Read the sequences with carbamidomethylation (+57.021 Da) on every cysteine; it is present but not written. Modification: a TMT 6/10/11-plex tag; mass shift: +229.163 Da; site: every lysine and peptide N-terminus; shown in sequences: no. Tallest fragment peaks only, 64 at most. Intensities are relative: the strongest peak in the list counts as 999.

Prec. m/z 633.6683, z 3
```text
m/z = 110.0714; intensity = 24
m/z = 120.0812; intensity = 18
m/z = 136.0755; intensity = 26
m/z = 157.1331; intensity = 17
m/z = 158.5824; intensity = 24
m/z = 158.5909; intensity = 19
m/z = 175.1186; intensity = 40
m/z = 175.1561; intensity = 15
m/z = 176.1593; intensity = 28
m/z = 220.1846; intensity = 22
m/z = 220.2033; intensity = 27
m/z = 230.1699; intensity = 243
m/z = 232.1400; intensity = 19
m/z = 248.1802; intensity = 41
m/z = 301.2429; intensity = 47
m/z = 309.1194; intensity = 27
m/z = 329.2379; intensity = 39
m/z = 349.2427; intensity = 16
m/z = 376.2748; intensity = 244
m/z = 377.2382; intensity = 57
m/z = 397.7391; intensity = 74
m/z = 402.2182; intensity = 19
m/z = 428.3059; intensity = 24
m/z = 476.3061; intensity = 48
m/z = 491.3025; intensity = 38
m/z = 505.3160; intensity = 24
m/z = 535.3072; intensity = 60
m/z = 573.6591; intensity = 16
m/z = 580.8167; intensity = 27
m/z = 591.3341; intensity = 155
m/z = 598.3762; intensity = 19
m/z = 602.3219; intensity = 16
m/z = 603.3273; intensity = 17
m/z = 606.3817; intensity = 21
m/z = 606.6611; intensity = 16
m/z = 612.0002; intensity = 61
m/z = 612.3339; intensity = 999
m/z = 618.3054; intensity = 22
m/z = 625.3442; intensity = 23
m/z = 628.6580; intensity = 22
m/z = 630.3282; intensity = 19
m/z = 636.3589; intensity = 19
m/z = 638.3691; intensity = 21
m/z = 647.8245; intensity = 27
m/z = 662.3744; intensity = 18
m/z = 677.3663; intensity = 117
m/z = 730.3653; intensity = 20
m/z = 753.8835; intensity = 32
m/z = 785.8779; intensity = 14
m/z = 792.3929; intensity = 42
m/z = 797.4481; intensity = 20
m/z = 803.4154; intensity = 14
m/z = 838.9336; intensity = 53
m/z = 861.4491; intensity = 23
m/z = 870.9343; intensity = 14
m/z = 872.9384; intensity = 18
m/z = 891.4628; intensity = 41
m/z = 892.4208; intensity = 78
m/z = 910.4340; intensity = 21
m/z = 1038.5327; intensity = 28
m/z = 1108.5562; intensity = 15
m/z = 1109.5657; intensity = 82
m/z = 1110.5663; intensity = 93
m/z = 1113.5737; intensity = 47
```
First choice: VVSM[+15.9949]PCADRFDK (confident, 99%)
PTMs: oxidation on M4
Chemical formula: C76[13C]8H137N19[15N]2O24S2
Calculated mass: 1897.9796 Da
Error: +1.8 ppm
Matched intensity: 51%
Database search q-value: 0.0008
From protein: Transketolase (tkt, A0A6P1ZK50)
Position in protein: 585-596
Organism: Oceanidesulfovibrio marinus
Precursor neutral mass: 1897.983 Da
Marked peaks:
```text
m/z = 110.0714; intensity = 24; label = ?
m/z = 120.0812; intensity = 18; label = imm F
m/z = 136.0755; intensity = 26; label = ?
m/z = 157.1331; intensity = 17; label = ?
m/z = 158.5824; intensity = 24; label = ?
m/z = 158.5909; intensity = 19; label = ?
m/z = 175.1186; intensity = 40; label = ?
m/z = 175.1561; intensity = 15; label = ?
m/z = 176.1593; intensity = 28; label = ?
m/z = 220.1846; intensity = 22; label = ?
m/z = 220.2033; intensity = 27; label = ?
m/z = 230.1699; intensity = 243; label = intact tag
m/z = 232.1400; intensity = 19; label = ?
m/z = 248.1802; intensity = 41; label = ?
m/z = 301.2429; intensity = 47; label = a1
m/z = 309.1194; intensity = 27; label = ?
m/z = 329.2379; intensity = 39; label = b1
m/z = 349.2427; intensity = 16; label = ?
m/z = 376.2748; intensity = 244; label = y1
m/z = 377.2382; intensity = 57; label = ?
m/z = 397.7391; intensity = 74; label = y4 2+
m/z = 402.2182; intensity = 19; label = ?
m/z = 428.3059; intensity = 24; label = b2
m/z = 476.3061; intensity = 48; label = ?
m/z = 491.3025; intensity = 38; label = y2
m/z = 505.3160; intensity = 24; label = ?
m/z = 535.3072; intensity = 60; label = ?
m/z = 573.6591; intensity = 16; label = ?
m/z = 580.8167; intensity = 27; label = ?
m/z = 591.3341; intensity = 155; label = ?
m/z = 598.3762; intensity = 19; label = b4-CH4SO
m/z = 602.3219; intensity = 16; label = ?
m/z = 603.3273; intensity = 17; label = ?
m/z = 606.3817; intensity = 21; label = ?
m/z = 606.6611; intensity = 16; label = ?
m/z = 612.0002; intensity = 61; label = ?
m/z = 612.3339; intensity = 999; label = precursor-CH4SO 3+
m/z = 618.3054; intensity = 22; label = ?
m/z = 625.3442; intensity = 23; label = ?
m/z = 628.6580; intensity = 22; label = ?
m/z = 630.3282; intensity = 19; label = ?
m/z = 636.3589; intensity = 19; label = ?
m/z = 638.3691; intensity = 21; label = y3
m/z = 647.8245; intensity = 27; label = ?
m/z = 662.3744; intensity = 18; label = b4
m/z = 677.3663; intensity = 117; label = ?
m/z = 730.3653; intensity = 20; label = ?
m/z = 753.8835; intensity = 32; label = y11-CH4SO 2+
m/z = 785.8779; intensity = 14; label = y11 2+
m/z = 792.3929; intensity = 42; label = ?
m/z = 797.4481; intensity = 20; label = ?
m/z = 803.4154; intensity = 14; label = ?
m/z = 838.9336; intensity = 53; label = ?
m/z = 861.4491; intensity = 23; label = ?
m/z = 870.9343; intensity = 14; label = ?
m/z = 872.9384; intensity = 18; label = ?
m/z = 891.4628; intensity = 41; label = ?
m/z = 892.4208; intensity = 78; label = ?
m/z = 910.4340; intensity = 21; label = ?
m/z = 1038.5327; intensity = 28; label = ?
m/z = 1108.5562; intensity = 15; label = ?
m/z = 1109.5657; intensity = 82; label = ?
m/z = 1110.5663; intensity = 93; label = ?
m/z = 1113.5737; intensity = 47; label = ?
```
Probably mixed in: FVDGEDK/2 at m/z 634.35, with 476.3061 is b2, 591.3341 is b3, 677.3663 is y4, 792.3929 is y5, 891.4628 is y6, 892.4208 is b6

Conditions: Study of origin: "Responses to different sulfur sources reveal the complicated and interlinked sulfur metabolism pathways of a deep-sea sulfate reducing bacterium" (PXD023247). The sample was obtained from Oceanidesulfovibrio marinus. The sample: run type: fraction series; strain: CS1; material: cells. The enzyme used for digestion was trypsin. Instrument and fragmentation method: Q Exactive Plus, HCD.